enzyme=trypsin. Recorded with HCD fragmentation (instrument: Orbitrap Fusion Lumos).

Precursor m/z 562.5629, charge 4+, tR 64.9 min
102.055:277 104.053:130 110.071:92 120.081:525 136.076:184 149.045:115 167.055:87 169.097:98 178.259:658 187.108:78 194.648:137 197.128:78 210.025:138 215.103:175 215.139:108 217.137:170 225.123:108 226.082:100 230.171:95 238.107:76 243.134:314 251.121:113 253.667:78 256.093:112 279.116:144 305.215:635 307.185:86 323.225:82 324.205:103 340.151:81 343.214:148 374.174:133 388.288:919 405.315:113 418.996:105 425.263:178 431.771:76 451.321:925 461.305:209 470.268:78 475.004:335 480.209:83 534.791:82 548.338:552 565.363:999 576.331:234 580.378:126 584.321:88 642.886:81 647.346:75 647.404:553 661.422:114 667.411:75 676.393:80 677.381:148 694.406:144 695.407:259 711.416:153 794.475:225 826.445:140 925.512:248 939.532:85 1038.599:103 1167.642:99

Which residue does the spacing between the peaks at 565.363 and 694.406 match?
The gap amounts to 129.043; the matching residue is glutamate (E) at residue mass 129.043.

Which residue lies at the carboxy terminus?
K, that is, lysine.

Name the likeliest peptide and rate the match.
- VDK(tmtpro)FMIELDGTENK(tmtpro)	0.99

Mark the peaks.
imm(E) 102.055 | imm(M) 104.053 | imm(F) 120.081 | a2 187.108 | b2 215.103 | tag ion 305.215 | b3^2 324.205 | int MIE 374.174 | y1 451.321 | y2-17 548.338 | y2 565.363 | b7^2 584.321 | b3 647.404 | y3-18 676.393 | y3-17 677.381 | y3 694.406 | int DK(tmtpro)F 695.407 | int K(tmtpro)FM 711.416 | b4 794.475 | int DK(tmtpro)FM 826.445 | b5 925.512 | b6 1038.599 | b7 1167.642